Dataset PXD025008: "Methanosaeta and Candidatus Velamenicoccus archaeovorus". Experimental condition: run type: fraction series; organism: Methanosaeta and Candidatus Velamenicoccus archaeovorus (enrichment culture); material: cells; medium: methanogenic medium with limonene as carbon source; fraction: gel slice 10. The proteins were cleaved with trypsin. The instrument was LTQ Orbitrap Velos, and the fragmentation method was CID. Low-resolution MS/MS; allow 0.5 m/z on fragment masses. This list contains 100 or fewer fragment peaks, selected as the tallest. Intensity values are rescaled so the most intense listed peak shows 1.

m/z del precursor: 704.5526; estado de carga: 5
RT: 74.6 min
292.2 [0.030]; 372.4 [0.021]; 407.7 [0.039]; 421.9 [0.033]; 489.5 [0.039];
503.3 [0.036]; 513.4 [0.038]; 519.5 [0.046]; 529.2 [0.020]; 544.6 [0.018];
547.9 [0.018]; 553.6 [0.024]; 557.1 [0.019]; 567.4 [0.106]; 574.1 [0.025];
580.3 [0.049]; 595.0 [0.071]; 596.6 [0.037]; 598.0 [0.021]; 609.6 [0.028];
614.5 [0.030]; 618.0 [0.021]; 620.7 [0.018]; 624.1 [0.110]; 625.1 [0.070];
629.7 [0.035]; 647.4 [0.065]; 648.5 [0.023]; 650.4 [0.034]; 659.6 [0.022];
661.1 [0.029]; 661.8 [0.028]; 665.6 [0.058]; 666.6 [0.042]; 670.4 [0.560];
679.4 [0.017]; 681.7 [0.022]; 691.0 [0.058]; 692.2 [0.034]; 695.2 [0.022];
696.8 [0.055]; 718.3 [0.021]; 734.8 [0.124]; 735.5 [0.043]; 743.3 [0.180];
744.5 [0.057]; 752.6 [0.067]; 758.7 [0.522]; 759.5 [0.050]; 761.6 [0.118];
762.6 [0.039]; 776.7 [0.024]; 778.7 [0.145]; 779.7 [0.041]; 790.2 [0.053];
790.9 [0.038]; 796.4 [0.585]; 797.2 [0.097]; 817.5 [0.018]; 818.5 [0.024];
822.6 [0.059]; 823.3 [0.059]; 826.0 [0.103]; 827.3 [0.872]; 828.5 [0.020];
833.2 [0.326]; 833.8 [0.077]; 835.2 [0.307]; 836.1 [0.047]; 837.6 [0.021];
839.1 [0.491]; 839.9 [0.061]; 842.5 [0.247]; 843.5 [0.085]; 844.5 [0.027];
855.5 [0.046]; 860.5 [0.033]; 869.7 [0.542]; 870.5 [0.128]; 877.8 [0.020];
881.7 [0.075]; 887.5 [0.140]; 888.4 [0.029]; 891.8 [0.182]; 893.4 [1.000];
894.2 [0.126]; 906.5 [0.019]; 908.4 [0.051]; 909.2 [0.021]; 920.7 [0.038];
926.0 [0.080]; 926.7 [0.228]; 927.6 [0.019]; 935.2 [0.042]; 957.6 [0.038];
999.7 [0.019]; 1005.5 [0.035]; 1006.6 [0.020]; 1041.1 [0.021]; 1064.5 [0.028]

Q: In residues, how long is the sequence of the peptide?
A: 30 amino acid residues.

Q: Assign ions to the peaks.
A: 529.2 is b5 | 567.4 is b10^2 | 624.1 is b11^2 or b17^3 | 734.8 is y18^3 | 743.3 is b7 | 744.5 is b7+i | 758.7 is y19^3 | 761.6 is y12^2 | 778.7 is b14^2 | 796.4 is y20^3 | 826.0 is y13^2 or b15-18^2 | 835.2 is b15^2 | 839.1 is y21^3 | 842.5 is b8 | 843.5 is b8+i | 869.7 is y14^2 | 891.8 is b16^2 | 893.4 is y22^3 | 926.0 is y15^2 or b17-18^2 | 1005.5 is b9 | 1006.6 is b9+i

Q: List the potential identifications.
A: TLGKEDVVYQLATHILSEEVTHEEM[+15.9949]FENLK (confidence 0.99)

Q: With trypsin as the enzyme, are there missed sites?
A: Number missed: 1, directly after K4.

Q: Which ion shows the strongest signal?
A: What appears at m/z 893.4 is y22^3, namely the last 22 residues (YQLATHILSEEVTHEEMFENLK), charge 3+.